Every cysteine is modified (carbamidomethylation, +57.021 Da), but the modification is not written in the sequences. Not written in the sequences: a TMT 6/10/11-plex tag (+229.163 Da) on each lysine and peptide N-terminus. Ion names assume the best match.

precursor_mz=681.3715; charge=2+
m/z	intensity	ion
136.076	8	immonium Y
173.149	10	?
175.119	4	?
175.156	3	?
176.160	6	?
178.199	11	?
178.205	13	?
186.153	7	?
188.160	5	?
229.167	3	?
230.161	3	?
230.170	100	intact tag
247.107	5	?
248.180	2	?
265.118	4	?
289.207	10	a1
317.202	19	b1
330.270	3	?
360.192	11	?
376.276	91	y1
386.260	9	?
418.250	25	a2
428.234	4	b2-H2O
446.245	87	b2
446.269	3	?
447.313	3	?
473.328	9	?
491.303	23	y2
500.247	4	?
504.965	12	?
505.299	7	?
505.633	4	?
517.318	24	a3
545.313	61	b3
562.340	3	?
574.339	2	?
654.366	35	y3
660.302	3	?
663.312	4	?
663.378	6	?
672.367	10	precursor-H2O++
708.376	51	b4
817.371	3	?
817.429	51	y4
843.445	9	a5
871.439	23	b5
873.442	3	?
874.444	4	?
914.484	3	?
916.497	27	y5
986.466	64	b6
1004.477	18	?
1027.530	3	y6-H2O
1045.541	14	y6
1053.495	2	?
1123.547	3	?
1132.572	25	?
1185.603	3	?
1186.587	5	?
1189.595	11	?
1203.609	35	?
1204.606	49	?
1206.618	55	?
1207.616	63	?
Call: SEVYYDK (confidence 99%)
Modifications: only the fixed ones; Error: +0.3 ppm; Share of listed intensity explained: 63%; Bond coverage: 6 of 6; Taxon: Mus musculus; Order taken from the database: none

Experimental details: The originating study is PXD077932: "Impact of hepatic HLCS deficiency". The sample material stems from Mus musculus. Conditions of this sample: run type: fraction series; material: liver; genotype: Hlcs floxed; time: 24 h fasted; tmt mix: eGFP-injected control and iCre-injected Hlcs liver knockout; fraction: 14. Digestion enzyme: trypsin. Instrument used: Orbitrap Fusion Lumos. Fragmentation used: HCD.